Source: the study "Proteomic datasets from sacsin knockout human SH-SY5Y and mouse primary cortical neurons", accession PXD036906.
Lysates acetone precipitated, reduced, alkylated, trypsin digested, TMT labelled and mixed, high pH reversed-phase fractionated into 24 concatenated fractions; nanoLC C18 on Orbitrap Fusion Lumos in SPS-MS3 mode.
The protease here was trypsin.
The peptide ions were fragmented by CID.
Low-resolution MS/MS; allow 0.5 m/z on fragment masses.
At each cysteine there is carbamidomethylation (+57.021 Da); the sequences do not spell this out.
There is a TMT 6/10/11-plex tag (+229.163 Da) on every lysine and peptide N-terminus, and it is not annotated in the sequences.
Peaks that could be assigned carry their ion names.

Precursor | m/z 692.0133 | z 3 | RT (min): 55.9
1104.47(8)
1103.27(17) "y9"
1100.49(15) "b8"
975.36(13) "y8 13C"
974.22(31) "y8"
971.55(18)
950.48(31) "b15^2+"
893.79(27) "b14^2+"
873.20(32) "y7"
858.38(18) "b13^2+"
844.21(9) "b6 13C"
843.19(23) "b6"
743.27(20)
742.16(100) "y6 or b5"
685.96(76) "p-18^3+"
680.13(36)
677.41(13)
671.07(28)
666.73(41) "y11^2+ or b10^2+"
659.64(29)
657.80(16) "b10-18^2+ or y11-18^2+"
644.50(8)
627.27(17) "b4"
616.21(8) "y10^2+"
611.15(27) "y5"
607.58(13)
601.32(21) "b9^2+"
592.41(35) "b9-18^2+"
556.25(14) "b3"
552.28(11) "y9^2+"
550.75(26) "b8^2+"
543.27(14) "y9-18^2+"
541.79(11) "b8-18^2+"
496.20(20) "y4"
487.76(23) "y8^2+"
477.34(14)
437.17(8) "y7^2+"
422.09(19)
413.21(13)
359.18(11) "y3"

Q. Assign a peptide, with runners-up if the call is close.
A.
1) VLNADTQETMMDHALR, 0.99

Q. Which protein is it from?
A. Amyloid-beta A4 precursor protein-binding family A member 2 (Apba2, P98084), residues 441 to 456.

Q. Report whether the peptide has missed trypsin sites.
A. No missed sites.